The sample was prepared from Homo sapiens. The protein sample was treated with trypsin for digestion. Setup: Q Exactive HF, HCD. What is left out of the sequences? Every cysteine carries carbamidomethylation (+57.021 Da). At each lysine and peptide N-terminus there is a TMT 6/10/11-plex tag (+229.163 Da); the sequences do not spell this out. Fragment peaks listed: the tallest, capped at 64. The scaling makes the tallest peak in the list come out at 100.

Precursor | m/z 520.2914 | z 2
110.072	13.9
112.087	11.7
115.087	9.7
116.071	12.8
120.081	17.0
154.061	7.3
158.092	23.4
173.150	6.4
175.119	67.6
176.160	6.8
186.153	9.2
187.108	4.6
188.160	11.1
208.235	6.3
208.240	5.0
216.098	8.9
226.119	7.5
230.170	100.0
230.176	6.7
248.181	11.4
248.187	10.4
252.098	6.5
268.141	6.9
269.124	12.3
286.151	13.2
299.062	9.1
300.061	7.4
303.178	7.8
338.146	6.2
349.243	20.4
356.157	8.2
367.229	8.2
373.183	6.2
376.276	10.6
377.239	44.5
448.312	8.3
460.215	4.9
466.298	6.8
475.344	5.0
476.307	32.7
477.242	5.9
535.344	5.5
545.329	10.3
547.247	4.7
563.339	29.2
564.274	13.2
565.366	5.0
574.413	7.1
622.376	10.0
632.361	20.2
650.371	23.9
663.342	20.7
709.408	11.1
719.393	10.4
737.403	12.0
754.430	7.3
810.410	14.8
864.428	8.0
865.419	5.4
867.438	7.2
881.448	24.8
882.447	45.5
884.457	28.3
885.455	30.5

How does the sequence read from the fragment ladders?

The precursor at m/z 520.2914 with charge 2+ has a neutral mass of 1038.568 Da.

y series, read from the C-terminus, beginning at water plus a proton (19.018):
y1 175.119: +156.101 = R
y2 303.178: +128.059 = Q
y4 477.242: +174.064 = a gap consistent with S + S
y5 564.274: +87.032 = S
y6 663.342: +99.068 = V
Subtract the last y ion from the whole peptide (MH+): 376.23 = F with the terminal +229.16

We read the b series from the N-terminus, starting from a proton (1.007):
b1 377.239: +376.232 = F with the terminal +229.16
b2 476.307: +99.068 = V
b3 563.339: +87.032 = S
b4 650.371: +87.032 = S
b5 737.403: +87.032 = S
Remainder from the last b ion to MH+ minus water: 284.16 = a mass that would fit Q + R

The matched peptide is FVSSSQR, calculated mass 1038.566 Da.

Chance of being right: 0.99
Identified fragments:
112.087 immonium R-NH3
120.081 immonium F
158.092 y1-NH3
175.119 y1
187.108 internal VS
216.098 internal SQ
230.170 tag ion
286.151 y2-NH3
303.178 y2
349.243 a1
373.183 y3-NH3
377.239 b1
448.312 a2
460.215 y4-NH3
476.307 b2
477.242 y4
535.344 a3
545.329 b3-H2O
547.247 y5-NH3
563.339 b3
564.274 y5
622.376 a4
632.361 b4-H2O
650.371 b4
663.342 y6
709.408 a5
719.393 b5-H2O
737.403 b5